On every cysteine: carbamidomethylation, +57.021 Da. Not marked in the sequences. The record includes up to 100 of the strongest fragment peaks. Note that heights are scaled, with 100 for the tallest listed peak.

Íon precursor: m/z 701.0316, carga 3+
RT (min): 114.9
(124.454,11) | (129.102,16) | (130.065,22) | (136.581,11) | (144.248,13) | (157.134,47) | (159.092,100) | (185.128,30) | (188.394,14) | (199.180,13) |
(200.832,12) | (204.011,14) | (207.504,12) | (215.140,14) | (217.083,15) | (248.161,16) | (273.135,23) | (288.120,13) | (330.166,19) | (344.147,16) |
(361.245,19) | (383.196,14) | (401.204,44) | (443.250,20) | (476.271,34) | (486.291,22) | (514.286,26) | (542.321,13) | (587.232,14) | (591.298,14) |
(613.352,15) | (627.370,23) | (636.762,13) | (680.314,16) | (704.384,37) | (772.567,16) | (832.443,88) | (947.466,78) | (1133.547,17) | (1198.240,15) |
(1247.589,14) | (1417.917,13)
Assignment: LASEILVQNWDGALDDLTK
How sure: 99%
Could also be: -
PTMs: none; Elemental formula: C93H149N23O32; Theoretical neutral mass: 2100.0739 Da; Bonds covered: 13 of 18; Taxon: Trichoplusia ni; Order not fixed by the main ion series: L1-A2, S3-E4, V7-Q8, G12-A13, T18-K19
Matched peaks:
159.092  imm W
832.443  y8
947.466  y9
157.134  a2
401.204  b4
704.384  y6
476.271  y4
185.128  b2
514.286  b5
627.370  b6
486.291  a5
443.250  internal SEIL
361.245  y3
330.166  internal SEI
1133.547  y10
129.102  y1-H2O
248.161  y2
344.147  internal LDD
217.083  internal SE
1247.589  y11
383.196  b4-H2O
591.298  y5
215.140  internal LT
288.120  internal ASE

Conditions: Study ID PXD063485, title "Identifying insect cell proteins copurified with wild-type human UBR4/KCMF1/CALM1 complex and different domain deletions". This one is from Trichoplusia ni. Sample conditions: strain: High Five cells; material: purified recombinant human UBR4/KCMF1/CALM1 complex with copurified insect proteins; extract: HisTrap affinity and size-exclusion purification. Proteins were cut into peptides with trypsin. Fragment spectra were generated by HCD and measured on Orbitrap Exploris 480.